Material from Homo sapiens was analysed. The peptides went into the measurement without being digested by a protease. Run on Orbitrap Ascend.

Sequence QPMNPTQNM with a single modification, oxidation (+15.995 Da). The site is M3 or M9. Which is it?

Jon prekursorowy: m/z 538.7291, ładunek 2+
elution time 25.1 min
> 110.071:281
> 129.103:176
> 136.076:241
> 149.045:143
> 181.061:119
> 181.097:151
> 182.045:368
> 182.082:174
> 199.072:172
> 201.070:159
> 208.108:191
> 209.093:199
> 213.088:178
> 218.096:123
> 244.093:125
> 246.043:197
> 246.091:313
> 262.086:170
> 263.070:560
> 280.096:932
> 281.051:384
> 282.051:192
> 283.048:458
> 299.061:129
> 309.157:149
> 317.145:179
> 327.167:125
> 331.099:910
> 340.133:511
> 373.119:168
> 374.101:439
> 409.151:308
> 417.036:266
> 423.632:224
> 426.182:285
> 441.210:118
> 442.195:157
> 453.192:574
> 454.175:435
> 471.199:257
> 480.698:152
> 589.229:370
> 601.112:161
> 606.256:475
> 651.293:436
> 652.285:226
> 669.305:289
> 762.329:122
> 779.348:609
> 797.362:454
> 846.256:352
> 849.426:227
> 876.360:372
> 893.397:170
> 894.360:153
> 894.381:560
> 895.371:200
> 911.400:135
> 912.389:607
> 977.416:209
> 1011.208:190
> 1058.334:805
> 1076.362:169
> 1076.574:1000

M9 fits y(2) at 280.096, y(5) at 606.256 and b(7) at 797.362; the alternative, M3, fails to. The site is M9, and the peptide is written QPMNPTQNM[Oxidation].

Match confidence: 99%
Interpreted peaks:
  280.10 y(2)
  606.26 y(5)
  471.20 b(4)
  669.31 b(6)
  797.36 b(7)
  911.40 b(8)
  262.09 y(2)-H2O
  263.07 y(2)-NH3
  589.23 y(5)-NH3
  208.11 b(2)-H2O
  209.09 b(2)-NH3
  340.13 b(3)-NH3
  453.19 b(4)-H2O
  454.18 b(4)-NH3
  651.29 b(6)-H2O
  779.35 b(7)-H2O
  893.40 b(8)-H2O
  894.38 b(8)-NH3
  309.16 internal PTQ-H2O
  327.17 internal PTQ
  441.21 internal NPTQ